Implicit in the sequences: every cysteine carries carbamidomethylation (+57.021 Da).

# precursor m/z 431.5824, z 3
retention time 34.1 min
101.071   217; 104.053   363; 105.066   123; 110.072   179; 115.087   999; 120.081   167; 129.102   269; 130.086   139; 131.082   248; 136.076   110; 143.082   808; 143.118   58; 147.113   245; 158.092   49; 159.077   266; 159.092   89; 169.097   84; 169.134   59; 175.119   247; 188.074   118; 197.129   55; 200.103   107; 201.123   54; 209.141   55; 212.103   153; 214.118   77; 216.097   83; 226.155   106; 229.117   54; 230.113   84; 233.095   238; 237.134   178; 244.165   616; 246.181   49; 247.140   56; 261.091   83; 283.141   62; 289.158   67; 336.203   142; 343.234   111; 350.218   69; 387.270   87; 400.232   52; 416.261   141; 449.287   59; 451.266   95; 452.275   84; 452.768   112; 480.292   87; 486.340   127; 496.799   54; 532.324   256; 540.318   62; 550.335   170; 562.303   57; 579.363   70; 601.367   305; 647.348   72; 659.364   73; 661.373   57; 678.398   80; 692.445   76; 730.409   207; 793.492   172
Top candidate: AAASAQTLVHVPK
Estimated confidence: 0.99
Calculated mass: 1291.7248 Da; Share of listed intensity explained: 52%; Backbone bonds with an ion: 10 of 12; Protein's organism: Myxococcus xanthus; Order not fixed by the main ion series: A5-Q6
Assigned peaks: 147.11 y1, 244.17 y2, 343.23 y3, 480.29 y4, 579.36 y5, 692.45 y6, 793.49 y7, 496.80 y9(2+), 540.32 y10(2+), 143.08 b2, 214.12 b3, 129.10 y1-H2O, 130.09 y1-NH3, 226.16 y2-H2O, 452.28 y8-H2O(2+), 452.77 y8-NH3(2+), 283.14 b4-H2O, 115.09 a2, 212.10 AAS-H2O internal, 230.11 AAS internal, 336.20 VHV internal, 350.22 LVH internal, 449.29 LVHV internal, 451.27 TLVH internal, 101.07 imm Q, 110.07 imm H

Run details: The sample under study is from Myxococcus xanthus DK 1622. The study asks how PilY1 and four minor pilins contribute to type IVa pilus extension in Myxococcus xanthus. Label-free proteomics was used on whole-cell extracts of cells grown on CTT agar and on pull-downs of tagged PilY1.3 or PilW3 against tagged GFP controls, to find interaction partners within the pilus machine. Conditions of this sample: strain: DK1622 derivative. Proteolysis was carried out with trypsin. The mass spectrometer used for acquisition was Q Exactive.